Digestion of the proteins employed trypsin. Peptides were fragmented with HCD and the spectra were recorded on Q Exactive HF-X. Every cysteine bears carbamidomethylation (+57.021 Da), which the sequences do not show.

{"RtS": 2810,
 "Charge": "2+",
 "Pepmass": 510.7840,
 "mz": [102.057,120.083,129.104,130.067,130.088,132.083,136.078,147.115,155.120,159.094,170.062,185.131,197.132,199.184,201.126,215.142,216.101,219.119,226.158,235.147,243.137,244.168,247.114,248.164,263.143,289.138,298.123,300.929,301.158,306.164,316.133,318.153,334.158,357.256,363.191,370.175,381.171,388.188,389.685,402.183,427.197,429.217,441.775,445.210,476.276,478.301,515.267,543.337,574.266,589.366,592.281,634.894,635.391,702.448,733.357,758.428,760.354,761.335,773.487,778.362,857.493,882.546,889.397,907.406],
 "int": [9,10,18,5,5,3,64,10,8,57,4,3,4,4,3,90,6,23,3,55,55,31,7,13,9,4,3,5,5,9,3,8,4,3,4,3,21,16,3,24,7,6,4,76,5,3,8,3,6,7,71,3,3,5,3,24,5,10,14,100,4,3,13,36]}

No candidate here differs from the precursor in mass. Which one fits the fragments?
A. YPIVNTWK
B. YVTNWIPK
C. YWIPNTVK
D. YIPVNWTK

B. A count of matched b and y ions gives 2 for A, 7 for B, 2 for C and 3 for D.

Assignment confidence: 99%
Marked peaks: 129.104 [y1-H2O+] | 130.088 [y1-NH3+] | 136.078 [imm Y] | 147.115 [y1+] | 159.094 [imm W] | 226.158 [y2-H2O+] | 235.147 [a2+] | 244.168 [y2+] | 263.143 [b2+] | 357.256 [y3+] | 402.183 [internal-TNW] | 515.267 [internal-TNWI] | 543.337 [y4+] | 758.428 [y6+] | 857.493 [y7+]
Likely interfering peptide: M(+15.99)VAILLDTK [z=2] - 247.114 [b2+] | 248.164 [y2+] | 318.153 [b3+] | 363.191 [y3+] | 476.276 [y4+] | 589.366 [y5+] | 702.448 [y6+] | 773.487 [y7+]